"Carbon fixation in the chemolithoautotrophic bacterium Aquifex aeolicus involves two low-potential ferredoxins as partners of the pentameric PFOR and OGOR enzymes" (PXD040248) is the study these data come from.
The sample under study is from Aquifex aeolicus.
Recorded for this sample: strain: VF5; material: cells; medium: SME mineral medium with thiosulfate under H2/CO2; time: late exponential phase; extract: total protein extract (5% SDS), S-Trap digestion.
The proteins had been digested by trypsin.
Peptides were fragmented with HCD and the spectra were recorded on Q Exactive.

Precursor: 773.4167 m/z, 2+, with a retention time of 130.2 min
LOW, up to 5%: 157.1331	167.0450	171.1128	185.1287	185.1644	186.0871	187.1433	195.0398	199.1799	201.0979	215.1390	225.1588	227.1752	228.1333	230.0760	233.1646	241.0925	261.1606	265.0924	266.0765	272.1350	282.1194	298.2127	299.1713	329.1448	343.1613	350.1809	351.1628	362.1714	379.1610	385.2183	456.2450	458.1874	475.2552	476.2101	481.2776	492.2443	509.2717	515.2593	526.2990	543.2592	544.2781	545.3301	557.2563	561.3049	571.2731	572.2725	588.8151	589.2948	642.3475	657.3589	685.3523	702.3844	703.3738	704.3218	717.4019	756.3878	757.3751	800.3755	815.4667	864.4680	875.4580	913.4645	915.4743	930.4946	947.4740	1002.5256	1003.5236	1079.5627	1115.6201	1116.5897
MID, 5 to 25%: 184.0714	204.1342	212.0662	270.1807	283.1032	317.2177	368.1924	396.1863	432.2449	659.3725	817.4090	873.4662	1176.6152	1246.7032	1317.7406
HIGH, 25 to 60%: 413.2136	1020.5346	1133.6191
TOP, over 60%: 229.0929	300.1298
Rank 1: NNAIIFVDNIDLGK [confident, 99%]
PTMs: none; Molecular formula: C69H112N18O22; Calculated mass: 1544.8199 Da; Mass error: -0.7 ppm; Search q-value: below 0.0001; From protein: Large ribosomal subunit protein uL4 (rplD, O66432); Organism: Aquifex aeolicus
Explained peaks:
* 300.1298 = b3
* 229.0929 = b2
* 1133.6191 = y10
* 1020.5346 = y9
* 413.2136 = b4
* 1246.7032 = y11
* 873.4662 = y8
* 432.2449 = y4
* 212.0662 = b2-NH3
* 283.1032 = b3-NH3
* 659.3725 = y6
* 396.1863 = b4-NH3
* 317.2177 = y3
* 1317.7406 = y12
* 204.1342 = y2
* 272.1350 = a3
* 385.2183 = a4
* 526.2990 = b5
* 545.3301 = y5
* 458.1874 = int(DNID)
* 282.1194 = b3-H2O
* 343.1613 = int(DNI)
* 509.2717 = b5-NH3
* 299.1713 = int(NAI)
* 201.0979 = a2
* 476.2101 = int(FVDN)
* 261.1606 = int(IF)
* 227.1752 = int(II)
* 228.1333 = int(NI)
* 1003.5236 = y9-H2O isotope
* 185.1287 = int(AI)
* 642.3475 = y6-NH3
* 1116.5897 = y10-NH3
* 1002.5256 = y9-H2O
* 233.1646 = int(IF-CO)
* 298.2127 = int(AII)
* 199.1799 = int(II-CO)
* 186.0871 = int(NA)
* 157.1331 = int(AI-CO)
* 329.1448 = int(VDN)
* 756.3878 = y7-H2O
* 475.2552 = int(IFVD)
* 456.2450 = int(NIDL)
* 230.0760 = int(DN)
* 757.3751 = y7-NH3
* 362.1714 = int(FVD)
Likely co-fragmented peptide: VAVVPGSAFGAPGFLR/2 at m/z 772.93, with b2 171.1128, b3 270.1807, y7 717.4019, y8 864.4680, y11 1079.5627, y12 1176.6152